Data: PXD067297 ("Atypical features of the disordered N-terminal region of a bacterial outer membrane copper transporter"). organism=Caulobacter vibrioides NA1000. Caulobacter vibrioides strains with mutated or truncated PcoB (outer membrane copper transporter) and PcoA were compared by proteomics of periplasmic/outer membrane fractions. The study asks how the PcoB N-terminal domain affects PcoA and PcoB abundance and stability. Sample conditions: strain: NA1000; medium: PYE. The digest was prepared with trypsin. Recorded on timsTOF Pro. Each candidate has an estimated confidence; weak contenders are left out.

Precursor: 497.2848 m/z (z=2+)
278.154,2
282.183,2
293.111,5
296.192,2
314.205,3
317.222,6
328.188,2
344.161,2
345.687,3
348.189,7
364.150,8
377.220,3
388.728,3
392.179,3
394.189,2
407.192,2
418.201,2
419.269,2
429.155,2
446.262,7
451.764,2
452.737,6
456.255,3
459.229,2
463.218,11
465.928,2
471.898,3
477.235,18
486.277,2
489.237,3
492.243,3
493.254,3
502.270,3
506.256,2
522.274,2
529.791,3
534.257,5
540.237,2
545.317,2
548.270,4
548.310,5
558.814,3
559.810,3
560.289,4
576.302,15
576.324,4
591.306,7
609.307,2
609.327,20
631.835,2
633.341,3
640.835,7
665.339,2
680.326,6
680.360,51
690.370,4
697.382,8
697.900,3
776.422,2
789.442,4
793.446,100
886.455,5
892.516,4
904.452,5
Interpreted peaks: [(317.222, "y(3)"), (446.262, "y(4)"), (609.327, "y(5)"), (680.360, "y(6)"), (793.446, "y(7)"), (892.516, "y(8)"), (314.205, "b(3)"), (548.310, "b(5)"), (776.422, "b(7)"), (364.150, "AYE internal"), (463.218, "AYEV internal"), (477.235, "LAYE internal")]
Ranked matches:
* TVLAYEVAK: high, 99%
Molecular formula: C46H76N10O14
Calculated monoisotopic mass: 992.5542 Da
Error: +0.8 ppm
Cleavages seen: 7 of 8
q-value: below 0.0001
Protein: ATP-dependent protease subunit (CCNA_01522, A0A0H3C7K1)
Protein's organism: Caulobacter vibrioides